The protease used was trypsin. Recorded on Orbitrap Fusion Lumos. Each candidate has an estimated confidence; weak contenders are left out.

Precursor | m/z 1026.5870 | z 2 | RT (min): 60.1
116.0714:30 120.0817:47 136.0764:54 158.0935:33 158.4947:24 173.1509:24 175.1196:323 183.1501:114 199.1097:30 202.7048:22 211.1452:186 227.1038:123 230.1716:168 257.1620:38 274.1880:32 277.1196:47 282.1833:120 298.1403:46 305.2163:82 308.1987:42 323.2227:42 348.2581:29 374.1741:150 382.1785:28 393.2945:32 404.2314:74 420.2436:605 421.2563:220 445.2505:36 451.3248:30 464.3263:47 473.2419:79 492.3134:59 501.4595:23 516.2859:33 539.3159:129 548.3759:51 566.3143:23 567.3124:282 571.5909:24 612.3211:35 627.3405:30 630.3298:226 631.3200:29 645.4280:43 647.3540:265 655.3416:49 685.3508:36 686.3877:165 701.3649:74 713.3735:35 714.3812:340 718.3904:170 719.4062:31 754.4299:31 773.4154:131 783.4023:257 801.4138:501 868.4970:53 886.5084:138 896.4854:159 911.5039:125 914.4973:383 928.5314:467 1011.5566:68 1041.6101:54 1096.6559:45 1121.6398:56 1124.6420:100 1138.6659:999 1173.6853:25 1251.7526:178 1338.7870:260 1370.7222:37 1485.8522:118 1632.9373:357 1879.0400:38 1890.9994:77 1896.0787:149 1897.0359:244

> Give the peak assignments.
y1 at 175.12, y2 at 274.19, y3 at 421.26, y5 at 647.35, y6 at 718.39, y8 at 928.53, y9 at 1041.61, y10 at 1138.67, y11 at 1251.75, y12 at 1338.79, y13 at 1485.85, b1 at 420.24, b2 at 567.31, b3 at 714.38, b4 at 801.41, b5 at 914.50, b6 at 1011.56, b7 at 1124.64, y1-NH3 at 158.09, y2-NH3 at 257.16, y3-NH3 at 404.23, y5-NH3 at 630.33, y6-NH3 at 701.36, y8-NH3 at 911.50, y10-NH3 at 1121.64, b4-H2O at 783.40, b5-H2O at 896.49, a2 at 539.32, a3 at 686.39, a4 at 773.42, a5 at 886.51, int(LP-CO) at 183.15, int(PE-CO) at 199.11, int(LP) at 211.15, int(PE) at 227.10, int(EF) at 277.12, int(PLA) at 282.18, int(APE) at 298.14, int(PLP) at 308.20, int(PEF) at 374.17, int(FFS) at 382.18, int(PEFV) at 473.24, imm(F) at 120.08, intact tag at 305.22

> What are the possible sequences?
* [TMTpro]-DFFSLPLPLAPEFVR - 0.99

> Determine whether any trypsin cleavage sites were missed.
No, none.

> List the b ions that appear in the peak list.
b1, b2, b3, b4, b5, b6 and b7.

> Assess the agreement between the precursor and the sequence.
m/z calculated: 1026.5781. Resulting error: +8.7 ppm.

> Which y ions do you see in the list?
y1, y2, y3, y5, y6, y8, y9, y10, y11, y12 and y13.